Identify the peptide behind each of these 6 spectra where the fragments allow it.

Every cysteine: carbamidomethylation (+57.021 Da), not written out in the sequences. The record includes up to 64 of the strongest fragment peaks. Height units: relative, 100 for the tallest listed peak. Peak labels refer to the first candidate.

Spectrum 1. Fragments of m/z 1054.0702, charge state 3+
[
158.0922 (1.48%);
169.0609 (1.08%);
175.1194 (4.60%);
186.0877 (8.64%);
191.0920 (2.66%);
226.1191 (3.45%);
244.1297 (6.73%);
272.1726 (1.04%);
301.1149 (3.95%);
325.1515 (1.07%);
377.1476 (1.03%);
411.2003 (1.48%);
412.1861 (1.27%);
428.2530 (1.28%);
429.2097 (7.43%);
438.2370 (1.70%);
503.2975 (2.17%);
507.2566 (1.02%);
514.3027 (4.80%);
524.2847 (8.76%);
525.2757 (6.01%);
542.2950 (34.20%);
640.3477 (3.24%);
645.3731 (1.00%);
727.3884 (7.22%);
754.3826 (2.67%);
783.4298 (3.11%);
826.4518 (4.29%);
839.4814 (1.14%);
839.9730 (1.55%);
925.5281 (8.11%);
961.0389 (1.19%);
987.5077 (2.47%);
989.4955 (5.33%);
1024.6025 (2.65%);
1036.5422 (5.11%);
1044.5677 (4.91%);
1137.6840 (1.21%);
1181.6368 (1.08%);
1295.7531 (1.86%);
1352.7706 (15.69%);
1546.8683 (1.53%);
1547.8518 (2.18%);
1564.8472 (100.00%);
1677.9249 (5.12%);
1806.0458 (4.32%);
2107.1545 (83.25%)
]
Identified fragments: none
Match: no reliable match

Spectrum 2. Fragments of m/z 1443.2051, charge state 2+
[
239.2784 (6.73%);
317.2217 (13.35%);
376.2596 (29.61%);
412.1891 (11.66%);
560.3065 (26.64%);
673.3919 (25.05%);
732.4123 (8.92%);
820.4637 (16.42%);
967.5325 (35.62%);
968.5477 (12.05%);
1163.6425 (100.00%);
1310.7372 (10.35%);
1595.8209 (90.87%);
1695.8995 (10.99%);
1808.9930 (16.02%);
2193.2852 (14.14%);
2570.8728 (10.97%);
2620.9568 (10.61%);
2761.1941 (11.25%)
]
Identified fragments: none
Match: unassigned

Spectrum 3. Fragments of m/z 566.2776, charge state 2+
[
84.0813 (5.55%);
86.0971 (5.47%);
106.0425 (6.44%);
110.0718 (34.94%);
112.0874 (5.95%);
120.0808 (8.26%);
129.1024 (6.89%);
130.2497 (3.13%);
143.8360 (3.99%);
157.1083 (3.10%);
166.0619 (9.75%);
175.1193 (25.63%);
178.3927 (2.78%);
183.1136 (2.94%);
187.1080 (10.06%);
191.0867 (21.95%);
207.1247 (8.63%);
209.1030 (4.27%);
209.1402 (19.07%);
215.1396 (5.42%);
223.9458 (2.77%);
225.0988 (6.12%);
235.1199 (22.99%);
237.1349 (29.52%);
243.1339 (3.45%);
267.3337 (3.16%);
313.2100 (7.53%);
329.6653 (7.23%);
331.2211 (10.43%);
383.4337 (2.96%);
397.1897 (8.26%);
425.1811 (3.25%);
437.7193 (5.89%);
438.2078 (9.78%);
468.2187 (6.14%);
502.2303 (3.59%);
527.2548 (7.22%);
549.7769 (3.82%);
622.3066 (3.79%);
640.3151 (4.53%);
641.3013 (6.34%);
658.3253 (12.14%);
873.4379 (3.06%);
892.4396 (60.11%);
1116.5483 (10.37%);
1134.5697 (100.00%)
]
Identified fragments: none
Match: none found

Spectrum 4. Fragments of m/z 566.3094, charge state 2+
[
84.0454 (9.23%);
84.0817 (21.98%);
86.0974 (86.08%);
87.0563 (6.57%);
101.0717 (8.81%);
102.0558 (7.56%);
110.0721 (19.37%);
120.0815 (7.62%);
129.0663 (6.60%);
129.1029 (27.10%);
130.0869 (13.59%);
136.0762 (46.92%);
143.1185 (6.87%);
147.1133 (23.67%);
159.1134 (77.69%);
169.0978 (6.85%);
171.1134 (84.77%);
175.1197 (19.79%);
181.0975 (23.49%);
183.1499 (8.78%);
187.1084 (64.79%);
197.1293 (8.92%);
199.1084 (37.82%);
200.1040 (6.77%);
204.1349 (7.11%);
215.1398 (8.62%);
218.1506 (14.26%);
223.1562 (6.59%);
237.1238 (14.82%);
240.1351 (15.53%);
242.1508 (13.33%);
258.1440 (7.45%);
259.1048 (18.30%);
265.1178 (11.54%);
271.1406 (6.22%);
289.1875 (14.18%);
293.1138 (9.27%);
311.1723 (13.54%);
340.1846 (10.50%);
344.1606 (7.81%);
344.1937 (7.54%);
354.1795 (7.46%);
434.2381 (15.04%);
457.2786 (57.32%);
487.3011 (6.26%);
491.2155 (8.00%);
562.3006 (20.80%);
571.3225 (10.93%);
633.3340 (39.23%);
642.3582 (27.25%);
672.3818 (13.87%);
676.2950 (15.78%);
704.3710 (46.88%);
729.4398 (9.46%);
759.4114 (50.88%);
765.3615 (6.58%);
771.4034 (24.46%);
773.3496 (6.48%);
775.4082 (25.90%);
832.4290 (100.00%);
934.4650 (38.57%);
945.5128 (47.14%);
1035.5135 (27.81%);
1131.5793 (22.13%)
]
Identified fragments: none
Match: unknown

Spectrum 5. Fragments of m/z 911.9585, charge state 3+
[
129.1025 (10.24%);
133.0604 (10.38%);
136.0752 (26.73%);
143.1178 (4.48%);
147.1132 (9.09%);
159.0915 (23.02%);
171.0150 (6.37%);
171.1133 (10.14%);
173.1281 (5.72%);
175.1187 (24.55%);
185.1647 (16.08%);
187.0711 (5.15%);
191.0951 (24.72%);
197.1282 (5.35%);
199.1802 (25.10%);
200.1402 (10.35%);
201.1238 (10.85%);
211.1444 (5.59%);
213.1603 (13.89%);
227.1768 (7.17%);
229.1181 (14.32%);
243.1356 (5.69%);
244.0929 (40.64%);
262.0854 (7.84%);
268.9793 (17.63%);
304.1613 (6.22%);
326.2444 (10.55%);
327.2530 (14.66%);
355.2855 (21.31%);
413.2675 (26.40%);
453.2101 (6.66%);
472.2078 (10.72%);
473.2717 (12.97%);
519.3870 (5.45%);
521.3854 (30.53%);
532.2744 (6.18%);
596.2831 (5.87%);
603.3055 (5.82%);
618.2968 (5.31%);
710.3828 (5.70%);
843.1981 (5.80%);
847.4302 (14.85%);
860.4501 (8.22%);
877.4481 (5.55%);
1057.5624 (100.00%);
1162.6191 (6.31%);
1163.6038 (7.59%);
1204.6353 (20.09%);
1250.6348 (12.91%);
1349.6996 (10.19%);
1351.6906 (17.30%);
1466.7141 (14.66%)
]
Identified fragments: none
Match: no confident match

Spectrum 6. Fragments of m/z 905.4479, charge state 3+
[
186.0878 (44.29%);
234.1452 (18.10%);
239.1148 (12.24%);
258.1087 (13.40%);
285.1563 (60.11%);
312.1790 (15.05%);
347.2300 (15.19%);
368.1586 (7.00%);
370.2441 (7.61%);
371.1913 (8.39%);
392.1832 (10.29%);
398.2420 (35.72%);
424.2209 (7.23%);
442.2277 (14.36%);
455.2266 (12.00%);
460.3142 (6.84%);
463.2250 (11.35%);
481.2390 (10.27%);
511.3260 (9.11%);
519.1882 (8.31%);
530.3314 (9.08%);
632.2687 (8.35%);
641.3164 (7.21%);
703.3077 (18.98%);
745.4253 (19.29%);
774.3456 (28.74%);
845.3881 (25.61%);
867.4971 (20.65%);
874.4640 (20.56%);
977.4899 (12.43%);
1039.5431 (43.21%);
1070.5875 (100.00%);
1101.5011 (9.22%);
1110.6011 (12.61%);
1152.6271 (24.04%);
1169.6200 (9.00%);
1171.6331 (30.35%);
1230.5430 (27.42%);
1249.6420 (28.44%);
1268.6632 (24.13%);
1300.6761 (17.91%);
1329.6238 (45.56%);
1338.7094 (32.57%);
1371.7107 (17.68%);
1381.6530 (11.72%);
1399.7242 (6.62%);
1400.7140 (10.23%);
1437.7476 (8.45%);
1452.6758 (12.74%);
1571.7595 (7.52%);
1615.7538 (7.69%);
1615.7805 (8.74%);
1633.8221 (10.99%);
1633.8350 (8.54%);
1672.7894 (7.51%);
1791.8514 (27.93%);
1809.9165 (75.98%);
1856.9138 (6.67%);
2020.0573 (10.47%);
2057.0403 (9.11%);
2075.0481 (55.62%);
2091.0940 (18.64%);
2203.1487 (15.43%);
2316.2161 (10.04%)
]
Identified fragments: y6 = 530.3314; y9 +GSA = 745.4253; y10 +E = 874.4640; y12 +PV = 1070.5875; y13 +T = 1171.6331; y14 +E = 1300.6761; y15 +A = 1371.7107; b4 = 519.1882; b5 +L = 632.2687; b6 +A = 703.3077; b7 +A = 774.3456; b8 +A = 845.3881; b10 +QQ = 1101.5011; b11 +E = 1230.5430; int(AGG) = 186.0878; int(GGGL) = 285.1563; int(QEL) = 371.1913; int(QELA) = 442.2277
Match: M[Oxidation]QQDLAAAQQELAETPVEGSAGGGLVK (99%)
Theoretical neutral mass: 2713.3229 Da

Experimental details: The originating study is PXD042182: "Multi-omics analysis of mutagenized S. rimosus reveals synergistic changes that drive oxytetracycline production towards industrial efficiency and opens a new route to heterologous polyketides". Sample from Streptomyces rimosus subsp. rimosus. Proteins were cut into peptides with trypsin. Acquisition instrument: Q Exactive HF. The software merged each recognised isotope cluster into one peak at charge 1.